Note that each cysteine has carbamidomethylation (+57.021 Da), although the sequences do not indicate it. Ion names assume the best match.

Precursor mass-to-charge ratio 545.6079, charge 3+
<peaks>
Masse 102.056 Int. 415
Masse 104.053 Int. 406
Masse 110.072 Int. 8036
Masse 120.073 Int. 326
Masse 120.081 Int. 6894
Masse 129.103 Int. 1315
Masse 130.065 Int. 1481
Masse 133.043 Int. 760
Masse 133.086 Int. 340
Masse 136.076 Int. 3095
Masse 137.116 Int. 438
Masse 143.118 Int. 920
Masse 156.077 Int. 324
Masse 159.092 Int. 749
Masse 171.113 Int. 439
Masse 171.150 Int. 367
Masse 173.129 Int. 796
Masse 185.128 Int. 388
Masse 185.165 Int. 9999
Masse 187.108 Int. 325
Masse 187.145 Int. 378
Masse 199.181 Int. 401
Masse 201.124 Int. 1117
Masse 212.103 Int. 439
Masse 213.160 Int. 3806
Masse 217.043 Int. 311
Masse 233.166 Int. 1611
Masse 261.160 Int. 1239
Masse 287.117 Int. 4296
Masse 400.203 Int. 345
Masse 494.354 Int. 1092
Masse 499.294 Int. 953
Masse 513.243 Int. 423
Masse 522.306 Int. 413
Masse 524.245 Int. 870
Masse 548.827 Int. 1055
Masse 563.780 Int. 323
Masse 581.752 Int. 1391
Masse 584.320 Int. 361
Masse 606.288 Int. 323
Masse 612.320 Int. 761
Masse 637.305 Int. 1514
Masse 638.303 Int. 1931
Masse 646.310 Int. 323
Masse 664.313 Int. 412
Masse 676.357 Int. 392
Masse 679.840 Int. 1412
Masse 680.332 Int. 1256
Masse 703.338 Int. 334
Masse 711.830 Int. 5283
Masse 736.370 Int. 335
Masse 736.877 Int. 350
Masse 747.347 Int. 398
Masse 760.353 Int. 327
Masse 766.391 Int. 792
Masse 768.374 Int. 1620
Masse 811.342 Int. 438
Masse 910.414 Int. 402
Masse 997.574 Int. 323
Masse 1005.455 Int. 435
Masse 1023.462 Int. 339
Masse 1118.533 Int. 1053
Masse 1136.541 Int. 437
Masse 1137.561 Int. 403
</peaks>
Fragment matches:
287.117	y(2)
400.203	y(3)
664.313	y(5)
811.342	y(6)
910.414	y(7)
524.245	y(8)++
581.752	y(9)++
638.303	y(10)++
711.830	y(11)++
768.374	y(12)++
213.160	b(2)
646.310	y(5)-H2O
747.347	y(6)-CH4SO
736.370	y(12)-CH4SO++
185.165	a(2)
233.166	int(LF-CO)
261.160	int(LF)
513.243	int(FLDH)
104.053	M immonium
110.072	H immonium
120.081	F immonium
136.076	Y immonium
736.877	y(12)-CH4SO++ M+1
Best candidate: VLFLDHVM(ox)YTIHM
How sure: 99%
Elemental formula: C76H115N17O19S2; Bonds covered: 10 of 12

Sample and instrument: Source species: Homo sapiens. Sample details: strain: Jurkat; extract: K-GG peptide immunoprecipitation; method: SILAC triple labelling (light/medium/heavy), basic reversed-phase fractionation; fraction: basic reversed-phase fraction 3. Spectra were acquired by HCD fragmentation.